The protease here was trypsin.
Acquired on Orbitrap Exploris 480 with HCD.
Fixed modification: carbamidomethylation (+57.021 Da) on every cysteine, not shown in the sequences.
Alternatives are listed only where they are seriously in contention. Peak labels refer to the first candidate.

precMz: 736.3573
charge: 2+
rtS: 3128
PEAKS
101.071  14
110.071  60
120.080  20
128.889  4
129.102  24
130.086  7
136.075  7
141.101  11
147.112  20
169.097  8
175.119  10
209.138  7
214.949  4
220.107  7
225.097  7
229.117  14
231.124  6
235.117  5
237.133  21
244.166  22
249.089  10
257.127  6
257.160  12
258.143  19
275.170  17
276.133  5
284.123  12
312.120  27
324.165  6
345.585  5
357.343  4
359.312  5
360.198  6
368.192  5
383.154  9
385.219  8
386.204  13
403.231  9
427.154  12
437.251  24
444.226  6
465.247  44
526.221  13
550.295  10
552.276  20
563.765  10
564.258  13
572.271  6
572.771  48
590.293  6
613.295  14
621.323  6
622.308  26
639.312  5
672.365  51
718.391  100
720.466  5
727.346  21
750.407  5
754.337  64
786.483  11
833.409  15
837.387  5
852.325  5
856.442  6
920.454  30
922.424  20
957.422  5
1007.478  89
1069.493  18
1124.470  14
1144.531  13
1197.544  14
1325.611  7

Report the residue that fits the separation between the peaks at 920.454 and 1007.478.
Observed 87.024, residue mass 87.032, matched to serine (S).

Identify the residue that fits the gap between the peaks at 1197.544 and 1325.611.
gap=128.067; residue=glutamine (Q); residue mass=128.059

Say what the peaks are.
147.112: y1 +K, 275.170: y2 +Q, 403.231: y3 +Q, 550.295: y4 +F, 621.323: y5 +A, 718.391: y6 +P, 833.409: y7 +D, 920.454: y8 +S, 1007.478: y9 +S, 1144.531: y10 +H, 572.771: y10++, 622.308: y11++ +V, 229.117: b2 +LD, 465.247: b4 +VH, 552.276: b5 +S, 639.312: b6 +S, 754.337: b7 +D, 922.424: b9 +PA, 1069.493: b10 +F, 1197.544: b11 +Q, 1325.611: b12 +Q, 129.102: y1-H2O, 130.086: y1-NH3, 257.160: y2-H2O, 258.143: y2-NH3, 385.219: y3-H2O, 386.204: y3-NH3, 563.765: y10-H2O++, 564.258: y10-NH3++, 613.295: y11-H2O++, 437.251: a4, 727.346: precursor-H2O++, 141.101: internal-PA-CO, 169.097: internal-PA, 209.138: internal-VH-CO, 225.097: internal-HS, 237.133: internal-VH, 276.133: internal-FQ, 284.123: internal-DPA, 324.165: internal-VHS, 427.154: internal-HSSD, 444.226: internal-PAFQ, 101.071: imm Q, 110.071: imm H, 120.080: imm F

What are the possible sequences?
LDVHSSDPAFQQK
Confidence in the match: 99%

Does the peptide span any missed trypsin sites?
No, none.

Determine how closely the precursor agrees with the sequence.
Theory gives m/z 736.3624; the error is then -7.0 ppm.

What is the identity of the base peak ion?
At m/z 718.391 the ion is y6, which denotes the last 6 residues (PAFQQK), charge 1+.